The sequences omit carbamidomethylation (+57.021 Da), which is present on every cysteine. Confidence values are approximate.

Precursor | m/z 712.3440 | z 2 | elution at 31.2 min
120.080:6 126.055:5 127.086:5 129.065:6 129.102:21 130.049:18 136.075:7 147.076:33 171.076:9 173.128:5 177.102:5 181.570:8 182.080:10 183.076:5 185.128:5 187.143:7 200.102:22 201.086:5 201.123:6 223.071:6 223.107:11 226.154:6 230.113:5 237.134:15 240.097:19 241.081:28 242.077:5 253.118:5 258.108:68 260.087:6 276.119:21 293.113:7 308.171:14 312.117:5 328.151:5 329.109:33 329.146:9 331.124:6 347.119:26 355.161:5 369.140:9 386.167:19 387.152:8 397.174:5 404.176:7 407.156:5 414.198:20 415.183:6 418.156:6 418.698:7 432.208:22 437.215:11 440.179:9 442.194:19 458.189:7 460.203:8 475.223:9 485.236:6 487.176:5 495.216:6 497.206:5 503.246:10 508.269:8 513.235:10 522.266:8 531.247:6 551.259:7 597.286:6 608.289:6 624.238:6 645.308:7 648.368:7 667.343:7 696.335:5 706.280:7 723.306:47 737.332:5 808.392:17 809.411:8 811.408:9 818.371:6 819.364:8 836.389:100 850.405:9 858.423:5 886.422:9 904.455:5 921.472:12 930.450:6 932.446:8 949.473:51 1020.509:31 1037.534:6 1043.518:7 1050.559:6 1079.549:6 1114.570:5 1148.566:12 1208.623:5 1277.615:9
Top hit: VHAENGDLIAQEQ
Confidence: weak, 50%
Other candidates: VHAENGDIIAQEQ (weak, 50%)
Mass alone cannot separate the I and L versions.
Measured neutral mass: 1422.673 Da
Explained peaks (top candidate): y1+ = 147.076, y2+ = 276.119, y3+ = 404.176, b2+ = 237.134, b3+ = 308.171, b4+ = 437.215, b5+ = 551.259, b7+ = 723.306, b8+ = 836.389, b8++ = 418.698, b9+ = 949.473, b10+ = 1020.509, b11+ = 1148.566, b12+ = 1277.615, y1-H2O+ = 129.065, y1-NH3+ = 130.049, y2-H2O+ = 258.108, y3-H2O+ = 386.167, y3-NH3+ = 387.152, y4-NH3+ = 458.189, b7-NH3+ = 706.280, b8-H2O+ = 818.371, b8-NH3+ = 819.364, b9-NH3+ = 932.446, a8+ = 808.392, a9+ = 921.472, int(AE-H2O) = 183.076, int(IA) = 185.128, int(AQ) = 200.102, int(AE) = 201.086, int(AQE) = 329.146

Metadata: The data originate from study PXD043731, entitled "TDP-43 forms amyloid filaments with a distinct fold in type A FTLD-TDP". The specimen is from Homo sapiens. For digestion, chymotrypsin was used. The instrument was Orbitrap Eclipse, and the fragmentation method was HCD.